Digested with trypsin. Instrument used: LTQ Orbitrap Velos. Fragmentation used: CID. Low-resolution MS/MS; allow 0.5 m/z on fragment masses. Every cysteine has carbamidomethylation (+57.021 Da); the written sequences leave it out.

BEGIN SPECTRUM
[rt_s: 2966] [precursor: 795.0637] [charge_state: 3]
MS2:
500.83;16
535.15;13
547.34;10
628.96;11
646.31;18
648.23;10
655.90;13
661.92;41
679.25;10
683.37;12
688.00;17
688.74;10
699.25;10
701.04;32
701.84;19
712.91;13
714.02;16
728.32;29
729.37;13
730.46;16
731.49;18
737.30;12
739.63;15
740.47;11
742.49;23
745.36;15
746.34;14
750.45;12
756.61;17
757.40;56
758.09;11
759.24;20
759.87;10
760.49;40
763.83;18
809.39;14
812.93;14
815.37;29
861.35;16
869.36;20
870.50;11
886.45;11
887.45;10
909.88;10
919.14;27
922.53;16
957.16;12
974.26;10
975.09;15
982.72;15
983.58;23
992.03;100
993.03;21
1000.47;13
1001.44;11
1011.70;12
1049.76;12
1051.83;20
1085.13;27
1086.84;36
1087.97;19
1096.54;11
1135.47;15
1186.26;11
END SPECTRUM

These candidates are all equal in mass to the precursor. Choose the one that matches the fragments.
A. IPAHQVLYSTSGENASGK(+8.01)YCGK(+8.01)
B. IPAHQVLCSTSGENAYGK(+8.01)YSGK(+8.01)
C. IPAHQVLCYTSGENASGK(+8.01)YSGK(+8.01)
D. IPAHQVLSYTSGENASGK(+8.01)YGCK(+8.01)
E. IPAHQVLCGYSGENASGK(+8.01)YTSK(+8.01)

IPAHQVLYSTSGENASGK(+8.01)YCGK(+8.01), listed as A.

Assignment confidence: near certain, 99%
Peak labels: 757.40 y21 3+; 1086.84 y20 2+ or b20 2+; 815.37 y7; 728.32 y6; 919.14 y17 2+; 869.36 y16 2+ or y8-NH3; 731.49 y14 2+; 646.31 b6; 688.00 y13 2+; 922.53 b8; 1135.47 y21 2+; 812.93 y15 2+; 535.15 y4; 1000.47 y9; 729.37 y6 13C; 886.45 y8; 547.34 b5